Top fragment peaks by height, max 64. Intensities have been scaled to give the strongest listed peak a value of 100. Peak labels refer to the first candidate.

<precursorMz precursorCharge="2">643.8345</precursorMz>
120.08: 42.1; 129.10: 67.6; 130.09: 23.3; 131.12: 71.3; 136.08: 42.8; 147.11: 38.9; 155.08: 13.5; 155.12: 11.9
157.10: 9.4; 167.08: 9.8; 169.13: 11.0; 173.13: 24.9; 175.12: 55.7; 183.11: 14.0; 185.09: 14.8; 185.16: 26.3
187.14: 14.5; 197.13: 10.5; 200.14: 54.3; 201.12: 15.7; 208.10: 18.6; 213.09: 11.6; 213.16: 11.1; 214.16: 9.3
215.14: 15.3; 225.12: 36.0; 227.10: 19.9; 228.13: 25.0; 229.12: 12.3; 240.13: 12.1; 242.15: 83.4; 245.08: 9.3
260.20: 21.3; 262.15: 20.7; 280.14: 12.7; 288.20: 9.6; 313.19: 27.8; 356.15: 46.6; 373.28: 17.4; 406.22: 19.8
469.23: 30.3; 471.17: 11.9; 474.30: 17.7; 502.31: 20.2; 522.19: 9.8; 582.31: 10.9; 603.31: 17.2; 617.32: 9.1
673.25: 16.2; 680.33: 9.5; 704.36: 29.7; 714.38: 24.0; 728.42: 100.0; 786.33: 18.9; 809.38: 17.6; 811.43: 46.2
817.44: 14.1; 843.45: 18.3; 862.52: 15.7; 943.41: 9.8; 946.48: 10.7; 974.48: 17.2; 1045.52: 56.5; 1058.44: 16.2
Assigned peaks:
m/z 728.42: y6
m/z 242.15: b2
m/z 129.10: y1-H2O
m/z 1045.52: y9
m/z 356.15: internal PEE
m/z 147.11: y1
m/z 225.12: b2-NH3
m/z 469.23: internal PEEI
m/z 313.19: b3
m/z 130.09: y1-NH3
m/z 260.20: y2
m/z 843.45: y7
m/z 373.28: y3
m/z 974.48: y8
m/z 471.17: internal DPEE
m/z 582.31: internal PEEIL
m/z 214.16: a2
Candidate: LQAMDPEEILK
Match confidence: 0.99
Other possibilities: -
PTMs: none; Bonds covered: 7 of 10; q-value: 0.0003; Source protein: RNA polymerase II-associated protein 1 (Rpap1, Q80TE0); Residues: 235-245; Species: Mus musculus; Precursor neutral mass: 1285.654 Da; Order not shown by the fragments: L1-Q2, P6-E8
Probable second peptide in the scan: AHAVTAEEMATLTGELER, 3+, precursor 643.65. Ions: y1 175.12, b3 280.14, y5 603.31, y6 704.36, b8 809.38, y7 817.44

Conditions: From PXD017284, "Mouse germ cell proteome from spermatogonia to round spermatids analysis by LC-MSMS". Taxon: Mus musculus. The sample: material: male germ cells; time: round spermatids; fraction: fraction 1. Protein digestion was performed with trypsin. Instrument and fragmentation method: Q Exactive HF, HCD.